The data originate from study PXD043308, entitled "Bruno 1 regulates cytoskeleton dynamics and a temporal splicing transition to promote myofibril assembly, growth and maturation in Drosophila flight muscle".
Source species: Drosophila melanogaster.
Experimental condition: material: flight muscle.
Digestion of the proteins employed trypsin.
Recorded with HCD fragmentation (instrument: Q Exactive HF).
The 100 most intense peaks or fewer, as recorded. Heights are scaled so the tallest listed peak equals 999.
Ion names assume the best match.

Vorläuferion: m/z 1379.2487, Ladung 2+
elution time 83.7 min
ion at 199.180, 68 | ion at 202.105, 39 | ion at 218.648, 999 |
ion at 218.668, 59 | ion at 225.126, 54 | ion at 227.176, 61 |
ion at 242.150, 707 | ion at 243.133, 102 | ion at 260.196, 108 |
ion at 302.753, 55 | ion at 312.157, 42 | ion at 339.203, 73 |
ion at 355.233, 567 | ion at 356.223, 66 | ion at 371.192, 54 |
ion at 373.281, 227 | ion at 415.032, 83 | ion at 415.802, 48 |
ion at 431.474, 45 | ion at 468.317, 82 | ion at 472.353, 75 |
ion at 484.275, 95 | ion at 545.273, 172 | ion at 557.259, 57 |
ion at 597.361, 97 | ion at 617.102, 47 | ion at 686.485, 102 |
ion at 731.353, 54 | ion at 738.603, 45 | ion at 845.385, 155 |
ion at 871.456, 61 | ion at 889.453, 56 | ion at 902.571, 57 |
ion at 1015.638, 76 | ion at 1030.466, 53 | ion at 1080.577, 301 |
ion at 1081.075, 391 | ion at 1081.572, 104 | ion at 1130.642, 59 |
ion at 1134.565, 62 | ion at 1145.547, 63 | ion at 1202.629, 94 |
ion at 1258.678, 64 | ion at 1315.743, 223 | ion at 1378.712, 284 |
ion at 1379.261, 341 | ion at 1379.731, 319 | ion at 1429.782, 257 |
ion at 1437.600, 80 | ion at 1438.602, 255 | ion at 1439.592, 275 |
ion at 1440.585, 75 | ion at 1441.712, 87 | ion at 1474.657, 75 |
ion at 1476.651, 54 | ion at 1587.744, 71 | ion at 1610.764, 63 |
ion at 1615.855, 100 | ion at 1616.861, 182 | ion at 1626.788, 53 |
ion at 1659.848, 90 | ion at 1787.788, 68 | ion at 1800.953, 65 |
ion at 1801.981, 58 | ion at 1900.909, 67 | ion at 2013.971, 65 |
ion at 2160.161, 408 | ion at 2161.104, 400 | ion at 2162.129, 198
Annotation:
260.196	y2 +IK
373.281	y3 +L
472.353	y4 +V
686.485	y6 +LT
902.571	y8 +TD
1015.638	y9 +L
1315.743	y12 +GQD
1429.782	y13 +N
1615.855	y14 +W
1801.981	y15 +K[Carboxymethyl]
2161.104	y18 +PFD
1258.678	y21 2+ +LLE
242.150	b2 +LQ
355.233	b3 +L
468.317	b4 +L
597.361	b5 +E
225.126	b2-NH3
1610.764	b13-NH3
1134.565	b19-H2O 2+
199.180	int. LL-CO
227.176	int. LL
243.133	int. LE
484.275	int. QLLE
1616.861	y14 isotope
Peptide: LQLLEPFDK[Carboxymethyl]WNGQDLTDLTVLIK
Confidence: 75%
Runners-up: none of these (25%)
Neutral mass: 2756.483 Da